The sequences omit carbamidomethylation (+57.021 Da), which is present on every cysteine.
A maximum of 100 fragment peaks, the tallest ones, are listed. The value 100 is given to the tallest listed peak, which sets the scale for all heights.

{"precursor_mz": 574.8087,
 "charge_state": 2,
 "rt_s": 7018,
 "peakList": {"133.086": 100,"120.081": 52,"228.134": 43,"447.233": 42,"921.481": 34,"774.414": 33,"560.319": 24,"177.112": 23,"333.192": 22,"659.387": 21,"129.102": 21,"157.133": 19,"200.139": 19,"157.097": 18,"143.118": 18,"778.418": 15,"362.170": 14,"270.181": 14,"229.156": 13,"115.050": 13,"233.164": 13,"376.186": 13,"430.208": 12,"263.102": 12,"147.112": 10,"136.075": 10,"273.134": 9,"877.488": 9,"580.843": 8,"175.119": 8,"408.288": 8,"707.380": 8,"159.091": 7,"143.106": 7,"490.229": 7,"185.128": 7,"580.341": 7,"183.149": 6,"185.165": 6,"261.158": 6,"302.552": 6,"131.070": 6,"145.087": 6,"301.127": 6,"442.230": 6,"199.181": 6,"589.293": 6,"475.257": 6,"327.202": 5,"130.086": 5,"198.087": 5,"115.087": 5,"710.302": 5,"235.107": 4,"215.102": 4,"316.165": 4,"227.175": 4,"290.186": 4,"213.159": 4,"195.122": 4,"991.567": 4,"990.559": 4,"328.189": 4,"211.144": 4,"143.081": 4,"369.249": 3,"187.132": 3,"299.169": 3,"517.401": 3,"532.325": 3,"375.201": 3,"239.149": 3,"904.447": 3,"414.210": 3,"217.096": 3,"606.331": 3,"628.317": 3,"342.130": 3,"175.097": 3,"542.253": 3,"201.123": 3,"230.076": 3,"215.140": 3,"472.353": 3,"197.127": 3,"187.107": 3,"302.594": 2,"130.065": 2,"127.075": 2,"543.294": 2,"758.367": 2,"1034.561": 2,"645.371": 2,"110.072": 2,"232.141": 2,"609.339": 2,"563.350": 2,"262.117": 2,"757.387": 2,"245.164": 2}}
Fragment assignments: y1 = 147.112, y2 = 333.192, y3 = 447.233, y4 = 560.319, y5 = 659.387, y6 = 774.414, y7 = 921.481, y8 = 1034.561, b1 = 115.050, b2 = 228.134, b3 = 375.201, b4 = 490.229, b5 = 589.293, y1-H2O = 129.102, y1-NH3 = 130.086, y2-NH3 = 316.165, y3-NH3 = 430.208, y4-NH3 = 543.294, y6-NH3 = 757.387, y7-NH3 = 904.447, a2 = 200.139, int. VIN = 327.202, int. DVI = 328.189, int. FDV = 362.170, int. IFD = 376.186, int. INW = 414.210, int. DVIN = 442.230, int. IFDV = 475.257, imm F = 120.081, imm W = 159.091
Possible peptides:
1. [Carbamyl]-AIFDVINWK - good, 90%
PTMs: carbamylation on the N-terminus
Calculated monoisotopic mass: 1147.6026 Da
Precursor error: +0.2 ppm
Share of listed intensity explained: 47%
Backbone bonds with an ion: 8 of 8
Taxon: Tenebrio molitor
Precursor neutral mass: 1147.603 Da

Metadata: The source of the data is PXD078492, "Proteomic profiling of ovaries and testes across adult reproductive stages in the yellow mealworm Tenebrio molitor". Material from Tenebrio molitor was analysed. Recorded for this sample: material: ovary; time: 1 days post-eclosion. Proteins were subjected to digestion with trypsin. Fragmentation by HCD; spectra measured on Q Exactive HF.